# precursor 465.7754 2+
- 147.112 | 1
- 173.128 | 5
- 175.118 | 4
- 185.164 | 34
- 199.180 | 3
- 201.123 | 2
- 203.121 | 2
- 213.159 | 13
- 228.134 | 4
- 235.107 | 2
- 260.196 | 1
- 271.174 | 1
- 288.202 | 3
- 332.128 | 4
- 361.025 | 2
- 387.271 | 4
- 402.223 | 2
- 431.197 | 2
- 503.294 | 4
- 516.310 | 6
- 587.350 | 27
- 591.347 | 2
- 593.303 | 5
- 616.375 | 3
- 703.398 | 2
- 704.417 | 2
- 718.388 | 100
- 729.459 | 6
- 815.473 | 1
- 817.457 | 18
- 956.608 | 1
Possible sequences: {"IVMAEVLR": 0.99}
Formula: C41H75N11O11S
Precursor mass error: -0.6 ppm
Cleavages seen: 7 of 7
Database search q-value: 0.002
Source protein: Bifunctional ligase/repressor BirA (birA, P06709)
Protein's organism: Escherichia coli
Measured neutral mass: 929.536 Da
Residues the ladder does not order: none
Ions assigned: 175.118 is y1; 185.164 is a2; 213.159 is b2; 271.174 is y2-NH3; 288.202 is y2; 332.128 is internal MAE; 387.271 is y3; 431.197 is internal VMAE; 516.310 is y4; 587.350 is y5; 718.388 is y6; 817.457 is y7

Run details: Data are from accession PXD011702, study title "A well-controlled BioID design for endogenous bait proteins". The biological source of the sample is Homo sapiens. The sample: strain: HCT116; material: cells; treatment: doxorubicin and biotin; dose: doxorubicin 1 µM; biotin 50 µM; time: 24 h; medium: McCoy's 5A with dialyzed FBS; extract: streptavidin enrichment of biotinylated proteins. Peptides were generated by digestion with trypsin. Analysis was carried out on Q Exactive. Fragments with a clear isotope pattern were recalculated as singly charged ions.